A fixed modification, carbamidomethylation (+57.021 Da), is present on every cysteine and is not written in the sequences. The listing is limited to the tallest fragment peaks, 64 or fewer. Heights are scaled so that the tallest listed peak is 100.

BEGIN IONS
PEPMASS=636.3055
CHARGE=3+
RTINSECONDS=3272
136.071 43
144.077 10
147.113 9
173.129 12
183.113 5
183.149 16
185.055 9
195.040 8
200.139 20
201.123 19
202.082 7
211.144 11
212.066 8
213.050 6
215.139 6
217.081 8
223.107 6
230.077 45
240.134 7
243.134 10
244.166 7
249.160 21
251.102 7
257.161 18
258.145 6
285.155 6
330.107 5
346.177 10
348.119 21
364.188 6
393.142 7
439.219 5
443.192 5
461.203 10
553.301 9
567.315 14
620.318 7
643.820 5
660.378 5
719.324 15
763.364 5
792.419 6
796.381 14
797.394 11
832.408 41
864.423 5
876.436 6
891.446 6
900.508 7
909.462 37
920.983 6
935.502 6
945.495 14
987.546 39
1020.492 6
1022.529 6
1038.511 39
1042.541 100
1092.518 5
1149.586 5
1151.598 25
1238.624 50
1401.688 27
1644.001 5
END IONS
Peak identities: 147.11 = y1 +K, 439.22 = y3 +YE, 567.32 = y4 +K, 796.38 = y6 +ND, 909.46 = y7 +I, 1038.51 = y8 +E, 1151.60 = y9 +L, 1238.62 = y10 +S, 1401.69 = y11 +Y, 230.08 = b2 +DN, 393.14 = b3 +Y, 258.15 = y2-18, 891.45 = y7-18, 1020.49 = y8-18, 212.07 = b2-18, 213.05 = b2-17, 202.08 = a2, 346.18 = int LYS-18, 364.19 = int LYS
Suggested sequence: DNYLYSLEINDKYEK
Probability correct: 99%
Molecular formula: C86H127N19O30
Error: -2.6 ppm
Matched intensity: 35%
Cleavages seen: 11 of 14
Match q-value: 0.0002
Protein match: ER membrane protein complex subunit 2 (CAALFM_C504550WA, A0A1D8PNZ8)
Protein positions: 236-250
Species: Candida albicans
Precursor neutral mass: 1905.895 Da
Order not shown by the fragments: D1-N2, N10-D11, Y13-E14

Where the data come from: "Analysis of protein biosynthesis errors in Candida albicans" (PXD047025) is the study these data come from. The sample analysed here came from Candida albicans. Sample conditions: strain: T0; genotype: wild type; material: cells; medium: YPD; time: exponential phase (OD 1.0-1.5). Peptides were generated by digestion with trypsin. Recorded on Q Exactive.